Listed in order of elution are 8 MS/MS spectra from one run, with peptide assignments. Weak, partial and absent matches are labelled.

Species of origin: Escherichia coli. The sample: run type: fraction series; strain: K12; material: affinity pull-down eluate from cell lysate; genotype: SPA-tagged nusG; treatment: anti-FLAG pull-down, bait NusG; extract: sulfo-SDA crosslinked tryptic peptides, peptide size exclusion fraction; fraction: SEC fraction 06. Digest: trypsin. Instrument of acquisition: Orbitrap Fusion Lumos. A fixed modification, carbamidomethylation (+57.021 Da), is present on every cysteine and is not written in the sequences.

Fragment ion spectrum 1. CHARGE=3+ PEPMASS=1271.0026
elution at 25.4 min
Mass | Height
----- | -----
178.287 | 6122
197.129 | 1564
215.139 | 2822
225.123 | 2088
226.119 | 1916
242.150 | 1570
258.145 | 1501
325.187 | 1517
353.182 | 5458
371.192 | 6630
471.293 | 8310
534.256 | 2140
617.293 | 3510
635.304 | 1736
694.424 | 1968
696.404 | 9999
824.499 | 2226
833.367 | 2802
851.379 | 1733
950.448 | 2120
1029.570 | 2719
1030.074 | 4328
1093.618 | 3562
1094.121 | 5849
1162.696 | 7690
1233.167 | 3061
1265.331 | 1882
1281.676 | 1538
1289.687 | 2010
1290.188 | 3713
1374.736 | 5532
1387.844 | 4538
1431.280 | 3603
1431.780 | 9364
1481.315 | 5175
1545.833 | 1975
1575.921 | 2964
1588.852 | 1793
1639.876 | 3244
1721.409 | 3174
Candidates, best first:
  ELQYTSEVLGLNYDKPQAADSTPKPQLKPQPVQK (prob. 90%)
Molecular formula: C170H272N44O55 | Monoisotopic mass: 3809.9840 Da | Matched intensity: 83% | Backbone bonds with an ion: 15 of 33 | Taxon: Escherichia coli | Residues whose order the peaks leave open: E1-Q3, S6-E7, G10-L11, N12-D14, P16-D20, S21-T22, P23-K24, P25-L27, P29-Q30, P31-K34
Explained peaks: y4 = 471.293 | y6 = 696.404 | y7 = 824.499 | y10 = 1162.696 | y12 = 1387.844 | y12++ = 694.424 | y14 = 1575.921 | y19++ = 1029.570 | y20++ = 1093.618 | y23++ = 1289.687 | y25++ = 1374.736 | y26++ = 1431.280 | y29++ = 1588.852 | b3 = 371.192 | b4 = 534.256 | b5 = 635.304 | b7 = 851.379 | b8 = 950.448 | y2-NH3 = 258.145 | b2-H2O = 225.123 | b3-H2O = 353.182 | b5-H2O = 617.293 | b7-H2O = 833.367 | a2 = 215.139 | precursor-NH3+++ = 1265.331 | int(PV) = 197.129 | int(PQ) = 226.119 | int(LQ) = 242.150 | int(QPV) = 325.187 | y19++ 13C = 1030.074 | y20++ 13C = 1094.121 | y23++ 13C = 1290.188 | y26++ 13C = 1431.780

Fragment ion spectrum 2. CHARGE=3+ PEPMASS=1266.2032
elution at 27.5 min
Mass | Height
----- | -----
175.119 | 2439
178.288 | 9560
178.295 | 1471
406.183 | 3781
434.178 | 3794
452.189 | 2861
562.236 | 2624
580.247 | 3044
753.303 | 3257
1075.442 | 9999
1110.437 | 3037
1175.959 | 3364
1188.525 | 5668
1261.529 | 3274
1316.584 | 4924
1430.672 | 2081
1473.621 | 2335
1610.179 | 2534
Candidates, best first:
  EQGHQGNTTETGGYHYSMEEMLQLGQHCSMAER (prob. 60%)
  anything else (prob. 40%)
Explained peaks: y1 = 175.119 | y6 = 753.303 | y9 = 1075.442 | y10 = 1188.525 | y11 = 1316.584 | b4 = 452.189 | b5 = 580.247 | b4-H2O = 434.178 | b5-H2O = 562.236 | b20-NH3++ = 1110.437 | b21-NH3++ = 1175.959

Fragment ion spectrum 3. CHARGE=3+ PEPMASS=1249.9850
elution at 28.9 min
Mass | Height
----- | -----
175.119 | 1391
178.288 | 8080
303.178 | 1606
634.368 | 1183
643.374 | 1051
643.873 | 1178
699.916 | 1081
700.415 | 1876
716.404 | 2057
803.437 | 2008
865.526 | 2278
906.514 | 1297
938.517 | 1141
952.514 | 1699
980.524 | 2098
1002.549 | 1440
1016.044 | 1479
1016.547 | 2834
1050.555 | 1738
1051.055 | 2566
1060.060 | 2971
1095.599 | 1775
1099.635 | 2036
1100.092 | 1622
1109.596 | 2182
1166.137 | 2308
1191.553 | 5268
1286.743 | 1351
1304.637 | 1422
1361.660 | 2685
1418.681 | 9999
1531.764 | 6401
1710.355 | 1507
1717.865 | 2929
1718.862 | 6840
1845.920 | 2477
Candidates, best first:
  ALKPLGREPHSVIGSSCIGASVIGGICNNSGGSLVQR (prob. 90%)
Molecular formula: C157H267N51O51S2 | Monoisotopic mass: 3746.9308 Da | Matched intensity: 63% | Backbone bonds with an ion: 16 of 36 | Taxon: Escherichia coli | Residues whose order the peaks leave open: A1-E8, P9-H10, S11-V12, G14-I18, S21-V22, C27-N29, G31-V35
Explained peaks: y1 = 175.119 | y2 = 303.178 | y7 = 716.404 | y8 = 803.437 | y11 = 1191.553 | y12 = 1304.637 | y13 = 1361.660 | y14 = 1418.681 | y15 = 1531.764 | y17 = 1717.865 | y19 = 1845.920 | b8 = 865.526 | b10 = 1099.635 | b12++ = 643.374 | b13++ = 699.916 | b19++ = 980.524 | b20++ = 1016.044 | b12-H2O++ = 634.368 | b21-H2O++ = 1050.555 | b21-NH3++ = 1051.055 | b22-H2O++ = 1100.092 | b12++ 13C = 643.873 | b20++ 13C = 1016.547

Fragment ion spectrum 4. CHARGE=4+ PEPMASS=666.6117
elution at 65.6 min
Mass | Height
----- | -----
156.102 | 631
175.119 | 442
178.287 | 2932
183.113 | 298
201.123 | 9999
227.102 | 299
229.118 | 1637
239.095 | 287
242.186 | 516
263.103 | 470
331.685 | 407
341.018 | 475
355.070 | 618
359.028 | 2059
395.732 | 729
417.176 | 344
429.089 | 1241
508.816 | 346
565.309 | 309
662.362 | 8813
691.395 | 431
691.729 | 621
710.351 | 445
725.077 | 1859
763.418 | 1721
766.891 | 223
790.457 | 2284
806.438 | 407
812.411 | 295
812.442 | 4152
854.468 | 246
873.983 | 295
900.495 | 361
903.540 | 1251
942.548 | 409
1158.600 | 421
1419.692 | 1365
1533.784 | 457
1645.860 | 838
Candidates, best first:
  DIFDTGIRPITMATDLLKPGGYLR (prob. 90%)
Molecular formula: C120H195N31O35S | Monoisotopic mass: 2662.4153 Da | Matched intensity: 71% | Backbone bonds with an ion: 11 of 23 | Taxon: Escherichia coli | Residues whose order the peaks leave open: D1-I2, G6-T14, G20-L23
Explained peaks: y1 = 175.119 | y5 = 565.309 | y6 = 662.362 | y6++ = 331.685 | y7 = 790.457 | y7++ = 395.732 | y8 = 903.540 | y9++ = 508.816 | y19+++ = 691.395 | y20+++ = 725.077 | y21+++ = 763.418 | y22+++ = 812.442 | b2 = 229.118 | b14++ = 766.891 | a2 = 201.123 | int(LK) = 242.186 | int(FD) = 263.103 | y19+++ 13C = 691.729

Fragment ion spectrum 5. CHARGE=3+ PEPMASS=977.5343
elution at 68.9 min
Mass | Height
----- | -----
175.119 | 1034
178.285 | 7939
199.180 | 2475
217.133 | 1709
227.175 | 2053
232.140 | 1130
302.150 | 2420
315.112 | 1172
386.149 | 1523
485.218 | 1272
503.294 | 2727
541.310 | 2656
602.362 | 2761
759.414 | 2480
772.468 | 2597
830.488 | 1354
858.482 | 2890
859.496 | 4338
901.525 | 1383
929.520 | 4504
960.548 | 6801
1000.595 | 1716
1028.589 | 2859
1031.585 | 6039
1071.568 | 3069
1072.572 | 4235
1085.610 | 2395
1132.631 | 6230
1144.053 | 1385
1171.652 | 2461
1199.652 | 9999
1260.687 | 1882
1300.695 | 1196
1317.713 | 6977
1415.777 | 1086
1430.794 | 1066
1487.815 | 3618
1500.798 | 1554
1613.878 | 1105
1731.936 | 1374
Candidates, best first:
  LRVGDFAVAVGNPFGLGQTATSGIVSALGR (prob. 99%)
Molecular formula: C130H212N38O39 | Monoisotopic mass: 2929.5774 Da | Matched intensity: 76% | Backbone bonds with an ion: 20 of 29 | Taxon: Escherichia coli | Residues whose order the peaks leave open: L1-D5, F6-A7, P13-F14, G23-I24, S26-L28
Explained peaks: y1 = 175.119 | y2 = 232.140 | y5 = 503.294 | y6 = 602.362 | y8 = 772.468 | y9 = 859.496 | y10 = 960.548 | y11 = 1031.585 | y12 = 1132.631 | y13 = 1260.687 | y14 = 1317.713 | y15 = 1430.794 | y16 = 1487.815 | y18 = 1731.936 | b5 = 541.310 | b7 = 759.414 | b8 = 858.482 | b9 = 929.520 | b10 = 1028.589 | b11 = 1085.610 | b12 = 1199.652 | b15 = 1500.798 | b16 = 1613.878 | y14-NH3 = 1300.695 | a8 = 830.488 | a9 = 901.525 | a10 = 1000.595 | a12 = 1171.652 | int(PFG) = 302.150

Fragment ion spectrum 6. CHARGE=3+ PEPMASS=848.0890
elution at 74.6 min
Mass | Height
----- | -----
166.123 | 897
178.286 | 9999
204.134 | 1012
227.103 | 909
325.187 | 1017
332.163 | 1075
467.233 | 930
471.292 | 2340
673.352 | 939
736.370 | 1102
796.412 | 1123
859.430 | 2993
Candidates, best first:
  LAM(+15.99)YIQGVDSVYDLVWSDGPLGK (prob. 90%)
Molecular formula: C116H176N26O36S | Monoisotopic mass: 2541.2461 Da | Matched intensity: 43% | Backbone bonds with an ion: 6 of 22 | Taxon: Escherichia coli | Residues whose order the peaks leave open: L1-M3, Y4-Q6, G7-V15, S17-D18, G19-L21, G22-K23
Explained peaks: y2 = 204.134 | y5 = 471.292 | y7 = 673.352 | y8 = 859.430 | b3 = 332.163 | b6 = 736.370 | int(GPLG) = 325.187

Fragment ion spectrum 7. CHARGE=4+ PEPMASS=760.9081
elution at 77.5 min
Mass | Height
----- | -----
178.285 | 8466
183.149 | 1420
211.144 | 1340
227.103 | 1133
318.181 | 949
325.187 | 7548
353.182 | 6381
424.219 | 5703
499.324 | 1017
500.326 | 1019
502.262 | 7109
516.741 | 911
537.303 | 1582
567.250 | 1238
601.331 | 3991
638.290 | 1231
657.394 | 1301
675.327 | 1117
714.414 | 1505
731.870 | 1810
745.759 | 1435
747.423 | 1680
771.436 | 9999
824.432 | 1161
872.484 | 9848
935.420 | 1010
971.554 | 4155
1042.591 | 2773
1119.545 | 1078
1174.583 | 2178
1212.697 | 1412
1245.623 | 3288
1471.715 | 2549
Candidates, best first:
  (-17.03)-QAGIALAGGHSIDAPEPIFGLAVTGIVPTER (prob. 90%)
Molecular formula: C137H218N36O42 | Monoisotopic mass: 3039.6029 Da | Matched intensity: 75% | Backbone bonds with an ion: 14 of 30 | Taxon: Escherichia coli | Residues whose order the peaks leave open: Q1-I4, A7-D13, P15-E16, P17-F19, G20-L21, P28-R31
Explained peaks: y4 = 502.262 | y5 = 601.331 | y6 = 714.414 | y7 = 771.436 | y8 = 872.484 | y9 = 971.554 | y10 = 1042.591 | y12 = 1212.697 | b4 = 353.182 | b5 = 424.219 | b6 = 537.303 | b13 = 1174.583 | b14 = 1245.623 | b16 = 1471.715 | a4 = 325.187 | int(PI-CO) = 183.149 | int(PI) = 211.144 | int(PE) = 227.103 | int(IFG) = 318.181

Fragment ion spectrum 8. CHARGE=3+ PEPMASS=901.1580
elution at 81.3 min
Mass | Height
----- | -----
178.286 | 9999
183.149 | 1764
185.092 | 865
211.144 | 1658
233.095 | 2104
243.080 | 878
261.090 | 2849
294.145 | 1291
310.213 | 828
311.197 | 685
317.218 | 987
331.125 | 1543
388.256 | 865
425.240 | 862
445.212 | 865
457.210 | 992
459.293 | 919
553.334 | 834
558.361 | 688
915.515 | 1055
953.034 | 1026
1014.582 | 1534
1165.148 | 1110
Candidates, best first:
  EMLPIVDKPM(+15.99)IQYIVDEIVAAGIK (prob. 90%)
Molecular formula: C123H205N27O36S2 | Monoisotopic mass: 2700.4482 Da | Matched intensity: 40% | Backbone bonds with an ion: 7 of 23 | Taxon: Escherichia coli | Residues whose order the peaks leave open: E1-M2, L3-I14, D16-I18, G22-K24
Explained peaks: y3 = 317.218 | y4 = 388.256 | y5 = 459.293 | y6 = 558.361 | y9 = 915.515 | y10 = 1014.582 | b2 = 261.090 | b2-H2O = 243.080 | a2 = 233.095 | int(PIV) = 310.213 | int(PIVD) = 425.240 | int(PIVDK) = 553.334